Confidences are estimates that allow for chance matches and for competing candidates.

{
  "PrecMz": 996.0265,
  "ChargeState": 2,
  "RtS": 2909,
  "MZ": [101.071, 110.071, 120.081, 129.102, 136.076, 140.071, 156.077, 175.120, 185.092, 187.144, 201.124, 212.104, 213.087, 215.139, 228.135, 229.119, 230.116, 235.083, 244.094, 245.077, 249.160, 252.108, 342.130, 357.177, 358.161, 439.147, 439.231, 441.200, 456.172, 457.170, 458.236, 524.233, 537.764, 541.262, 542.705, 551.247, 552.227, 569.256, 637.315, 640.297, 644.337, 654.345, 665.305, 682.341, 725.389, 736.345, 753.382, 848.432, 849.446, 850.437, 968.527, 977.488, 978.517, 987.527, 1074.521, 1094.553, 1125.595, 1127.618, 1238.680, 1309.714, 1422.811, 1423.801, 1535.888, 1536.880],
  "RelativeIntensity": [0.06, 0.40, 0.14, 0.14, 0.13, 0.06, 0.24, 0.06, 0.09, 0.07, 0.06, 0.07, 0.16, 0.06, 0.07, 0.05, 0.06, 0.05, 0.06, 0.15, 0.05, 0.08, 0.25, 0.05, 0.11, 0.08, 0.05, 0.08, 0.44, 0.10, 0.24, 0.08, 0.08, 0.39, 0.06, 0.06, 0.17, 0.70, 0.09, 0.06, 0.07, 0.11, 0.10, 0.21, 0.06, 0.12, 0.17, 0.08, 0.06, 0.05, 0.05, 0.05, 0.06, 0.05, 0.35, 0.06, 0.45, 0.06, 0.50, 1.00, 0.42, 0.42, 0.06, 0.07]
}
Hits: {"PDENLIALEPYALLYTR": "99%"}
Molecular formula: C92H143N21O28
Theoretical neutral mass: 1990.0411 Da
Matched intensity: 62%
Bonds covered: 9 of 16
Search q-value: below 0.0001
From protein: BFN domain-containing protein (Amuc_0767, B2UQ67)
Measured neutral mass: 1990.038 Da
Residues whose order the peaks leave open: P1-D2, E9-L14, Y15-T16
Peaks accounted for:
136.076: immonium Y
175.120: y1+
185.092: a2+
213.087: b2+
228.135: internal NL
244.094: internal EN
245.077: internal DE
342.130: b3+
357.177: internal ENL
439.147: b4-NH3+
439.231: y3+
456.172: b4+
541.262: a5+
551.247: b5-H2O+
552.227: b5-NH3+
569.256: b5+
654.345: a6+
682.341: b6+
736.345: b7-NH3+
753.382: b7+
849.446: b8-NH3+
977.488: b9-H2O+
987.527: parent-NH3++
1125.595: y9+
1238.680: y10+
1309.714: y11+
1422.811: y12+
1535.888: y13+
1536.880: y13+ isotope

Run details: Taxonomy: Akkermansia muciniphila ATCC BAA-835. Digested with trypsin. Run on Orbitrap Exploris 480, fragmented with HCD.